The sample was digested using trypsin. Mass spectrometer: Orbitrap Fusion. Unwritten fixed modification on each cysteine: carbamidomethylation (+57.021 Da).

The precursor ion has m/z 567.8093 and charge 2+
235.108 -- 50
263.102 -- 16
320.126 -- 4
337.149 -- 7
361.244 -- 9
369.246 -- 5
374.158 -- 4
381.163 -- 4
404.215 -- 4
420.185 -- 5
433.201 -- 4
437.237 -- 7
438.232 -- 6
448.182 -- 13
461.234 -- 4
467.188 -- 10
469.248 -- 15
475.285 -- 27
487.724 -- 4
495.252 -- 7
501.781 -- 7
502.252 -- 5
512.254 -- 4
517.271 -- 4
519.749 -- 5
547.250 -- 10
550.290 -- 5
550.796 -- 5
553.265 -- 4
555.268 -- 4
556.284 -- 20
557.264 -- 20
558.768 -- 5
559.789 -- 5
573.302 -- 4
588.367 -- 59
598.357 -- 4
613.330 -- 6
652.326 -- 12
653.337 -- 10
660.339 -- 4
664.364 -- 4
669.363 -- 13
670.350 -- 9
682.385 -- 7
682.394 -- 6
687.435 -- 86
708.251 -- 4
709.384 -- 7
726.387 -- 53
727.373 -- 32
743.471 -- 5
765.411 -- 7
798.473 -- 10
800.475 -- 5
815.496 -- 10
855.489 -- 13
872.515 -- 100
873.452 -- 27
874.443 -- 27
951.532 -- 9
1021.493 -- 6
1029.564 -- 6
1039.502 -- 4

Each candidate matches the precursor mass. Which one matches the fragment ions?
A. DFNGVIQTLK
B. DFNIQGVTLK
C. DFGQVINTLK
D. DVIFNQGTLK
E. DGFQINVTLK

(C)
A count of matched b and y ions gives 3 for A, 3 for B, 11 for C, 2 for D and 5 for E.

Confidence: firm, 99%
Fragment assignments:
m/z 872.515: y8
m/z 687.435: y6
m/z 588.367: y5
m/z 235.108: a2
m/z 475.285: y4
m/z 263.102: b2
m/z 448.182: b4
m/z 855.489: y8-NH3
m/z 547.250: b5
m/z 798.473: y7-NH3
m/z 815.496: y7
m/z 361.244: y3
m/z 501.781: y9-NH3^2+
m/z 420.185: a4
m/z 660.339: b6
m/z 320.126: b3